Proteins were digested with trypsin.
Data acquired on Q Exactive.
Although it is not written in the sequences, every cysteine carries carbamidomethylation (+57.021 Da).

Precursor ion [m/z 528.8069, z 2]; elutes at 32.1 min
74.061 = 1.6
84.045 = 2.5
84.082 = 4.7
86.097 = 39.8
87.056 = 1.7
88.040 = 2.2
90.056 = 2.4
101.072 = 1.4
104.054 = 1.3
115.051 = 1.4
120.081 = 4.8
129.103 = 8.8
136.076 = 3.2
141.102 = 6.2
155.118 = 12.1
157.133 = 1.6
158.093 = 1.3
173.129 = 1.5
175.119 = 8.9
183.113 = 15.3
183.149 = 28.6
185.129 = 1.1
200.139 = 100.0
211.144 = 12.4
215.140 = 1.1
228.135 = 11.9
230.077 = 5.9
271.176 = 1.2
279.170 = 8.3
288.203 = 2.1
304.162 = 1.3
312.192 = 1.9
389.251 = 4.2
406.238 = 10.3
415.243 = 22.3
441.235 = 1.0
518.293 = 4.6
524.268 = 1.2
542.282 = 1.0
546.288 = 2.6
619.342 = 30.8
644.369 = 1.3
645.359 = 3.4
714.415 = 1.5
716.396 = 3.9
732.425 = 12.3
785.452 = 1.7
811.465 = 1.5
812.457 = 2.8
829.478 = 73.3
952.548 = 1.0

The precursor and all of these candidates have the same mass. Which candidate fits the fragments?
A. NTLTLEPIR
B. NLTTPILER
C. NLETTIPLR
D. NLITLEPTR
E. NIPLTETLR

E = NIPLTETLR.

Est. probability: 99%
Labelled peaks: immonium T at 74.06 | immonium E-18 at 84.05 | immonium L/I at 86.10 | a(1) at 87.06 | y(1)-17 at 158.09 | y(1) at 175.12 | int. IP-28 at 183.15 | a(2) at 200.14 | int. IP at 211.14 | int. LT at 215.14 | b(2) at 228.14 | y(2)-17 at 271.18 | y(2) at 288.20 | int. PLT at 312.19 | y(3) at 389.25 | y(7)-18(2+) at 406.24 | y(7)(2+) at 415.24 | int. PLTE at 441.24 | y(4) at 518.29 | int. PLTET at 542.28 | y(5) at 619.34 | y(6)-18 at 714.42 | y(6) at 732.43 | y(7)-18 at 811.47 | y(7)-17 at 812.46 | y(7) at 829.48